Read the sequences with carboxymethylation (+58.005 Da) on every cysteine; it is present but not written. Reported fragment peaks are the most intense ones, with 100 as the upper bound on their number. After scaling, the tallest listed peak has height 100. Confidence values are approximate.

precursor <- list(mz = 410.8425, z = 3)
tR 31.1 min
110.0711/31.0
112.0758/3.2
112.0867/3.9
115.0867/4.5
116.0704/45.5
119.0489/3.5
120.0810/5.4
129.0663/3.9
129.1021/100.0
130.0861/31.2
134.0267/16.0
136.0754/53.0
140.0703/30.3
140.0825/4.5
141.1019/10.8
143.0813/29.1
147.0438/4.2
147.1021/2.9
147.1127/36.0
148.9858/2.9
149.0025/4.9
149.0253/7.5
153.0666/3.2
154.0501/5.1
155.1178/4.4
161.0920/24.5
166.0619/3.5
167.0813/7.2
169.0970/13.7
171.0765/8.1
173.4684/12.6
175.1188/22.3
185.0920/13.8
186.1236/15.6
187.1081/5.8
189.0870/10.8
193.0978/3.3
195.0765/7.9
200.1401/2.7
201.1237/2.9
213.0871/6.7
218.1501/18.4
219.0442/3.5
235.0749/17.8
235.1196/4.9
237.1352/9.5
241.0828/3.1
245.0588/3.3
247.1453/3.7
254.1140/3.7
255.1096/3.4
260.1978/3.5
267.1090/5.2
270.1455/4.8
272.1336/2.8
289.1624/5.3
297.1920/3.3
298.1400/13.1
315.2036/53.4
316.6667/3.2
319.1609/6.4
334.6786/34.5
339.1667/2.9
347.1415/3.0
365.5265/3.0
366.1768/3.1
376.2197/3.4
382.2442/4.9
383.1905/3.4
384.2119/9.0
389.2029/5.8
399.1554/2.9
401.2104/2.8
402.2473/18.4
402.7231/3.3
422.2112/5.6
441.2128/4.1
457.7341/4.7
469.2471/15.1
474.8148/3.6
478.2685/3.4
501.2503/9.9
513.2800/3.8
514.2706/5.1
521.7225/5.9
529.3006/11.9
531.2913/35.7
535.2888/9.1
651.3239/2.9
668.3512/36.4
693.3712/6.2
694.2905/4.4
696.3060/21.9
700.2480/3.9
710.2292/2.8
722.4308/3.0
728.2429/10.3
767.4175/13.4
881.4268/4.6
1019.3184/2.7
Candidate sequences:
- STCGKCGYPAK: high, 99%
Chemical formula: C50H79N13O19S2; Bonds covered: 8 of 10; Source protein: Large ribosomal subunit protein eL37 (RPL37, P61927); Protein positions: 32-42; Measured neutral mass: 1229.506 Da
Peak annotations:
ion	m/z
y(1)	147.1127
y(2)	218.1501
y(3)	315.2036
y(4)	478.2685
y(5)	535.2888
y(6)	696.3060
y(8)	881.4268
y(8)^2	441.2128
y(9)^2	521.7225
b(2)	189.0870
y(1)-H2O	129.1021
y(1)-NH3	130.0861
y(2)-H2O	200.1401
y(2)-NH3	201.1237
y(3)-H2O	297.1920
b(2)-H2O	171.0765
a(2)	161.0920
int(CGK)	347.1415
Y immonium	136.0754

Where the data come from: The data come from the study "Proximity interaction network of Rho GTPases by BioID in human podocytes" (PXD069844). Species: Homo sapiens. Conditions of this sample: material: immortalized podocytes, streptavidin pulldown. Digestion of the proteins employed trypsin. Analysis was carried out on Orbitrap Fusion.